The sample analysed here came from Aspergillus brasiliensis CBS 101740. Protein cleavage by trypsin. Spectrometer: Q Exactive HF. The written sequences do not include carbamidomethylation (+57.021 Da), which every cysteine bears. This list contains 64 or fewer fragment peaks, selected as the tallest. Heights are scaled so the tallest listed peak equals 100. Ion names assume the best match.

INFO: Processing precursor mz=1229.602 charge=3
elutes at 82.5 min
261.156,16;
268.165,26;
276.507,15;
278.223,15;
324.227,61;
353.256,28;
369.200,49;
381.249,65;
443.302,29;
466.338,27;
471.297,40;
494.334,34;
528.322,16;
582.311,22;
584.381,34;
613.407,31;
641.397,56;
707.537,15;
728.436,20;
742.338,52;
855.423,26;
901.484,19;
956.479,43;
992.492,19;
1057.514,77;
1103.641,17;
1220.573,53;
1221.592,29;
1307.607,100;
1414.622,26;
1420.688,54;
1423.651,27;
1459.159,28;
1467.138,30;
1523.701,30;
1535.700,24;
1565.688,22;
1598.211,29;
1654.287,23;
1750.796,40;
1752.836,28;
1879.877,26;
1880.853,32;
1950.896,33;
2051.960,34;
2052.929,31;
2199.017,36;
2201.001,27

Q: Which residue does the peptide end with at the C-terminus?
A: Arginine, symbol R.

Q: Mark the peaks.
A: 369.200 = y3 +HGR, 582.311 = y5 +NV, 742.338 = y6 +C, 855.423 = y7 +L, 956.479 = y8 +T, 1057.514 = y9 +T, 1220.573 = y10 +Y, 1307.607 = y11 +S, 1420.688 = y12 +I, 1535.700 = y13 +D, 1750.796 = y15 +NT, 1879.877 = y16 +E, 1950.896 = y17 +A, 2051.960 = y18 +T, 2199.017 = y19 +F, 1423.651 = y25++, 1467.138 = y26++ +S, 1523.701 = y27++ +L, 268.165 = b3 +GIP, 381.249 = b4 +I, 494.334 = b5 +L, 641.397 = b6 +F, 1414.622 = y25-H2O++, 353.256 = a4, 466.338 = a5, 613.407 = a6, 324.227 = internal IPI, 471.297 = internal PILF, 584.381 = internal PILFL

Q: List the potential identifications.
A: GIPILFLSGTENM[+15.9949]VFTAENTDISYTTLCNVHGR
Reliability: very high
Could also be: none

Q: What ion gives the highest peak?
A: m/z 1307.607 is identified as y11, representing the last 11 residues (SYTTLCNVHGR), charge 1+.